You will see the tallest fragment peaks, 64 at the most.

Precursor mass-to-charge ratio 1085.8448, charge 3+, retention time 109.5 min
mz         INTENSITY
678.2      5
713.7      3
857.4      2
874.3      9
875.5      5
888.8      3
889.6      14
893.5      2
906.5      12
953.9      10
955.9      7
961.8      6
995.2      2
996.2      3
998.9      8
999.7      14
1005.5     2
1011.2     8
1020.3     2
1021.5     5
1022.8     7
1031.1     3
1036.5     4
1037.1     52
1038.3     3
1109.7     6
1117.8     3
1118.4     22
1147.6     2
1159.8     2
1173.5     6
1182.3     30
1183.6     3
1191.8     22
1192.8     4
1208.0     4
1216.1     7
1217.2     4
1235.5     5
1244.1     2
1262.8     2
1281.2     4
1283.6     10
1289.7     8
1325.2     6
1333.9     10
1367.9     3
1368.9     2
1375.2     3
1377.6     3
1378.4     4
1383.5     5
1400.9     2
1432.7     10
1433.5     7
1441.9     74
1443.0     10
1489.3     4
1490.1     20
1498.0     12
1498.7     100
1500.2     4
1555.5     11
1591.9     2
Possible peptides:
  YEAQGEPVPVEQVTHLQDDVQSDTSEIIE (high)
Modified residues: none; Elemental formula: C139H215N35O55; Monoisotopic mass: 3254.5103 Da; Precursor mass error: +0.7 ppm; Matched intensity: 57%; Backbone bonds with an ion: 12 of 28; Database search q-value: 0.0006; Protein match: Probable sphingolipid long chain base-responsive protein pil1 (pil1, O74960); Protein positions: 289-317; Observed mass: 3254.513 Da; Order not shown by the fragments: Y1-E6, P7-V8, P9-H15, D19-V20, S22-D23, S25-E26, I28-E29
Assigned peaks:
b6: 678.2
b8-NH3: 857.4
b8: 874.3
b16^2: 889.6
y8: 893.5
y16-H2O^2: 906.5
b17^2: 953.9
b18^2: 1011.2
y9: 1021.5
b20^2: 1118.4
b21^2: 1182.3
y21^2: 1191.8
y11: 1235.5
b23^2: 1283.6
y23^2: 1289.7
b24^2: 1333.9
b26-H2O^2: 1432.7
b26^2: 1441.9
b27^2: 1498.7
y14: 1591.9

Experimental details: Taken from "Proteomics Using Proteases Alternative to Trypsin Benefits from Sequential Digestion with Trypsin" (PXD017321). Biological source: Schizosaccharomyces pombe OY26. Recorded for this sample: strain: oy26; material: whole cell lysate; extract: in-gel digest with GluC. The protease here was Glu-C. Acquisition: CID on LTQ Orbitrap Elite. Fragment masses are of low resolution, good to about 0.5 m/z.